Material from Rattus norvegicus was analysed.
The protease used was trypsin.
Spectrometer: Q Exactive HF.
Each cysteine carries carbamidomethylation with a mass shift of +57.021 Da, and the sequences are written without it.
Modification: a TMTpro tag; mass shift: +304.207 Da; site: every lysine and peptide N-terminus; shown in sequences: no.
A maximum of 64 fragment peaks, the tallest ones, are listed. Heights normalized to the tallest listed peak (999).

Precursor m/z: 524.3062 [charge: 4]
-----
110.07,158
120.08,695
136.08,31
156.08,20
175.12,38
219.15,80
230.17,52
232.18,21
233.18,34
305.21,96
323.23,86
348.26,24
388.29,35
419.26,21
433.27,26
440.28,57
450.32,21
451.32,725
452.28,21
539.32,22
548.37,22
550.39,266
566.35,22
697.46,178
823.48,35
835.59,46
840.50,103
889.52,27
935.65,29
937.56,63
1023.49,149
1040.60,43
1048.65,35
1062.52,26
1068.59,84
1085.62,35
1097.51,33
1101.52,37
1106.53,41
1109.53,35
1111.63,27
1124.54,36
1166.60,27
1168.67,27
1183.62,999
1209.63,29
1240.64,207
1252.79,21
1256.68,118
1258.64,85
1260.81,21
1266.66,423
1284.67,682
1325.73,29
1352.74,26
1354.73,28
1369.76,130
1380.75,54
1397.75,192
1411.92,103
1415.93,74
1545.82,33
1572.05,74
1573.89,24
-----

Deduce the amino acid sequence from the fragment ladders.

Precursor (4+) at m/z 524.3062: neutral mass 2093.196 Da.

Reading the y ions from the C-terminus, with water plus a proton (19.018) as the start:
y1 451.32: +432.30 = K(+304.21)
y2 550.39: +99.07 = V
y3 697.46: +147.07 = F
Going from the last y ion to the whole peptide (MH+): 1396.74 = a gap (residues unknown)

Beginning at a proton (1.007), read the b ions from the N-terminus:
b 840.50: +839.49 = a gap (residues unknown)
b 937.56: +97.06 = P
b 1068.59: +131.03 = M
b 1183.62: +115.03 = D
b 1284.67: +101.05 = T
b 1397.75: +113.08 = L/I
Mass difference, last b ion to MH+ minus H2O: 678.44 = a gap (residues unknown)

Sequence with mass gaps: <gap 839.49>PMDTLFVK. L = Leu or Ile.

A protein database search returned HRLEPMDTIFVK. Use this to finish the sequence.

(tmtpro)-HRLE accounts for the 839.49 gap (calc. 839.494).
Peptide mass: 2093.195 Da (calculated).

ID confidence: 99%
Peak annotations:
- 110.07: imm(H)
- 120.08: imm(F)
- 305.21: tag ion
- 451.32: y1
- 550.39: y2
- 697.46: y3
- 823.48: b4-17
- 840.50: b4
- 937.56: b5
- 1040.60: a6
- 1068.59: b6
- 1166.60: b7-17
- 1183.62: b7
- 1256.68: a8
- 1266.66: b8-18
- 1284.67: b8
- 1369.76: a9
- 1397.75: b9